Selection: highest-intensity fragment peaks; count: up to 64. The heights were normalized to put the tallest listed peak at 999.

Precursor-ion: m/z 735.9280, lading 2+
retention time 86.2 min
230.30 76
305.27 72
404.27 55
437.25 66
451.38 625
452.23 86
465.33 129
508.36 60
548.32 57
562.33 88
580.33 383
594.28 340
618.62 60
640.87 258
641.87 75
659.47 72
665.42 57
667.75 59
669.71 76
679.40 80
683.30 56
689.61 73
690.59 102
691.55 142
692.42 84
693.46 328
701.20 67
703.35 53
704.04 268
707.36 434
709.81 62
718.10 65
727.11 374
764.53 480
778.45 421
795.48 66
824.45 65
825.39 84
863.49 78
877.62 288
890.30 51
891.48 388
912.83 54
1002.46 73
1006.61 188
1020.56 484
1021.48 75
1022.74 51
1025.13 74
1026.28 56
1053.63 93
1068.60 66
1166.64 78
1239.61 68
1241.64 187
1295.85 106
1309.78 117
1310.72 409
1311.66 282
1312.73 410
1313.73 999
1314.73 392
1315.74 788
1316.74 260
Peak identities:
y1: 451.38
y2: 580.33
y3: 693.46
y4: 764.53
y5: 877.62
y6: 1006.61
b1: 465.33
b2: 594.28
b3: 707.36
b4: 778.45
b5: 891.48
b6: 1020.56
y2-H2O: 562.33
b6-H2O: 1002.46
a1: 437.25
a3: 679.40
a5: 863.49
precursor-H2O++: 727.11
y1 iso1: 452.23
b6 iso1: 1021.48
Potential peptides:
1. [TMTpro]-C[Carbamidomethyl]EIALEK[TMTpro] | 0.99
Formula: C52[13C]14H113N11[15N]4O19S
Theoretical neutral mass: 1469.8409 Da
Intensity explained: 45%
Bonds covered: 6 of 6
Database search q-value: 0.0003
Source protein: Mediator of RNA polymerase II transcription subunit 15 (MED15, Q96RN5)
Order not fixed by the main ion series: none

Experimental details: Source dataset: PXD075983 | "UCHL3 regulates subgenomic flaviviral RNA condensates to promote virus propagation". Derived from Homo sapiens. Conditions of this sample: strain: HEK293; material: streptavidin pulldown of cell lysate; extract: biotinylated proteins (BASU proximity labelling, streptavidin enrichment); mixed conditions: ZIKV sfRNA-BoxB or control RNA motif, Zika virus or mock infection. Protein cleavage by trypsin. The mass spectrometer used was Q Exactive HF, with CID as the fragmentation method. Fragments were measured at unit resolution, so match them within 0.5 m/z.